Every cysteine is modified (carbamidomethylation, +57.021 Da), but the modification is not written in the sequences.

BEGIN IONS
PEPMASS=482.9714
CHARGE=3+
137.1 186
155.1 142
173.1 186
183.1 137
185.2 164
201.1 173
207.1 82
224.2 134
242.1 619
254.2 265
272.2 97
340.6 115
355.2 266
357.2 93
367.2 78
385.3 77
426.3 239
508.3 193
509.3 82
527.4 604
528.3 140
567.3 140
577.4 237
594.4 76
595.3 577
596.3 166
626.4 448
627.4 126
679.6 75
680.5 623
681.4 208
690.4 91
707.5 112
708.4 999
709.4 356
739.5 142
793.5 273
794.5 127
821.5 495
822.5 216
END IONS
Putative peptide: IR(+10)VESLLVTAISK(+8)
Assignment confidence: high, 99%
Mass error: -0.9 ppm
Matched intensity: 69%
Bond coverage: 9 of 12
Source protein: ATP-dependent RNA helicase DHX15 (DHX15, O43143)
Location: 451-463
Protein's organism: Homo sapiens
Neutral mass: 1445.892 Da
Ions assigned:
137.1 → y1-H2O
155.1 → y1
224.2 → y2-H2O
242.1 → y2
355.2 → y3
426.3 → y4
508.3 → b4
527.4 → y5
528.3 → y5 iso1
567.3 → a5
577.4 → b5-H2O
594.4 → b11-H2O(2+)
595.3 → b5
596.3 → b5 iso1
626.4 → y6
627.4 → y6 iso1
690.4 → b6-H2O
708.4 → b6
709.4 → b6 iso1
739.5 → y7
821.5 → b7
822.5 → b7 iso1

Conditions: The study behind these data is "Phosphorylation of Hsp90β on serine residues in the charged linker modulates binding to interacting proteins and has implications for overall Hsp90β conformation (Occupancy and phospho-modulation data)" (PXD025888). organism=Homo sapiens. Instrument = Orbitrap Fusion. Low-resolution MS/MS; allow 0.5 m/z on fragment masses.